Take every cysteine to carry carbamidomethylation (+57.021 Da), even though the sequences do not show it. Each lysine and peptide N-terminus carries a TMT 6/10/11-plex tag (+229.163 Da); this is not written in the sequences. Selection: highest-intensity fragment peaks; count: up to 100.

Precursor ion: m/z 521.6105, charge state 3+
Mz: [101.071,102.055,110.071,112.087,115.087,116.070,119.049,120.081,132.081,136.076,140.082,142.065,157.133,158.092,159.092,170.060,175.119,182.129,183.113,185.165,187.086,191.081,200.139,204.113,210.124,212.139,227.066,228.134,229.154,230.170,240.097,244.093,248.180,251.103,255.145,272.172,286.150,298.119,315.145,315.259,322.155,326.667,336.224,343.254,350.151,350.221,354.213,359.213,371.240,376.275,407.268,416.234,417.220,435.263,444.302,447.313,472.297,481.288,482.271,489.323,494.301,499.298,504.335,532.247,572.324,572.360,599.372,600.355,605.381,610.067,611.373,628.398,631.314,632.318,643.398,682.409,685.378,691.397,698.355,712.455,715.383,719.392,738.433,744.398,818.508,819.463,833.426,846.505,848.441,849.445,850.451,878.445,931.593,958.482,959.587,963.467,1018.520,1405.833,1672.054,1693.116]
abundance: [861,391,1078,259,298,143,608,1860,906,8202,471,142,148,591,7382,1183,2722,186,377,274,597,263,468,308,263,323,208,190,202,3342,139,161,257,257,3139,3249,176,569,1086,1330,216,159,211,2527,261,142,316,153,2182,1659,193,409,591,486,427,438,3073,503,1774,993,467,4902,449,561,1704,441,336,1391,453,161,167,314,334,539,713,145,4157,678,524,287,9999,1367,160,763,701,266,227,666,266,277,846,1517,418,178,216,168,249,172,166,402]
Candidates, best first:
1) IEQDYWQVPR	0.99
Mods: only the fixed ones
Elemental formula: C69[13C]4H108N17[15N]O20
Mass error: +0.3 ppm
Intensity explained: 70%
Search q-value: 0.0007
From protein: Guanylate-binding protein 6 (GBP6, Q6ZN66)
Position in protein: 442-451
Protein's organism: Homo sapiens
Fragment assignments: 101.071 Q immonium, 102.055 E immonium, 112.087 R-NH3 immonium, 136.076 Y immonium, 158.092 y1-NH3, 159.092 W immonium, 175.119 y1, 200.139 int. QV-CO, 228.134 int. QV, 230.170 whole tag, 244.093 int. QD, 255.145 y2-NH3, 272.172 y2, 315.145 int. WQ, 315.259 a1, 322.155 int. YW-CO, 343.254 b1, 350.151 int. YW, 354.213 y3-NH3, 371.240 y3, 444.302 a2, 472.297 b2, 481.288 y4-H2O, 482.271 y4-NH3, 499.298 y4, 572.360 a3, 600.355 b3, 685.378 y5, 698.355 b4-NH3, 715.383 b4, 848.441 y6, 849.445 y6 isotope, 850.451 a5, 878.445 b5, 963.467 y7

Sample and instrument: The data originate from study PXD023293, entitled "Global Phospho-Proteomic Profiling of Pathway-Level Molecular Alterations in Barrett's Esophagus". The sample was taken from Homo sapiens. Conditions of this sample: material: esophageal biopsy; multiplexed: Barrett's esophagus, paired adjacent normal and non-Barrett's control biopsies. Protease: trypsin. Spectra from Q Exactive HF-X. The peak lists were processed by MaxQuant, which moves fragments of known charge to their 1+ m/z.